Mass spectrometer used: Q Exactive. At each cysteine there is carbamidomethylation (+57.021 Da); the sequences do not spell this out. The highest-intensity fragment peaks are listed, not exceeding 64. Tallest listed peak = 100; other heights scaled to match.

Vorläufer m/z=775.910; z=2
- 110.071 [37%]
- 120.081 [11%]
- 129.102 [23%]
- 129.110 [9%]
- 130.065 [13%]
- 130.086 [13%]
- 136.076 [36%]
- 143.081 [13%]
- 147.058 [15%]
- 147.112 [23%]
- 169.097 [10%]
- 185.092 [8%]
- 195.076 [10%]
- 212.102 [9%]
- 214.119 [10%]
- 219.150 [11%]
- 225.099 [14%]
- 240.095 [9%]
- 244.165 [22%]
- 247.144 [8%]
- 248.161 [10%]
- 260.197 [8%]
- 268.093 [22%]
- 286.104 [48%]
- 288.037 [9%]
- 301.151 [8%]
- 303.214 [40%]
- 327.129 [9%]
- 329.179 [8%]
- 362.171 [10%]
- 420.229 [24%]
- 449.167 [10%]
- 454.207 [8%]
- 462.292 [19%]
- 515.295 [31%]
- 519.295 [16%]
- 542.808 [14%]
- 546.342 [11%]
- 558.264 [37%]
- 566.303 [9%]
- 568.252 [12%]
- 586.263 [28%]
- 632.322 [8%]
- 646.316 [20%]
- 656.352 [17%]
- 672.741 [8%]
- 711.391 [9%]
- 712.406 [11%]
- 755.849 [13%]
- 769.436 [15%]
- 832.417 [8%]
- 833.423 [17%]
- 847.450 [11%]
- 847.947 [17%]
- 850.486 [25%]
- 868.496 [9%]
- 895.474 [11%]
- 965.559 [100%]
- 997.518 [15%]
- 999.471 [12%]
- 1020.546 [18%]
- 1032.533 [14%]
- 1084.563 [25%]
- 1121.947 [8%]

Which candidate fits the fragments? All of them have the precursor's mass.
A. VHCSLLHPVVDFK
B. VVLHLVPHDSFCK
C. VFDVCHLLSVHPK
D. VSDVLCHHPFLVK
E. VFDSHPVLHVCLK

E
Matching the b and y ions to the spectrum gives 2 for A, 2 for B, 4 for C, 1 for D and 15 for E.

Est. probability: 99%
Fragment ions: 110.071: H immonium | 120.081: F immonium | 129.102: y(1)-H2O | 130.086: y(1)-NH3 | 147.112: y(1) | 219.150: a(2) | 247.144: b(2) | 260.197: y(2) | 362.171: b(3) | 420.229: y(3) | 519.295: y(4) | 546.342: internal PVLHV | 558.264: a(5) | 566.303: b(10)(2+) | 568.252: b(5)-H2O | 586.263: b(5) | 646.316: b(11)(2+) | 656.352: y(5) | 769.436: y(6) | 868.496: y(7) | 895.474: b(8) | 965.559: y(8) | 1032.533: b(9)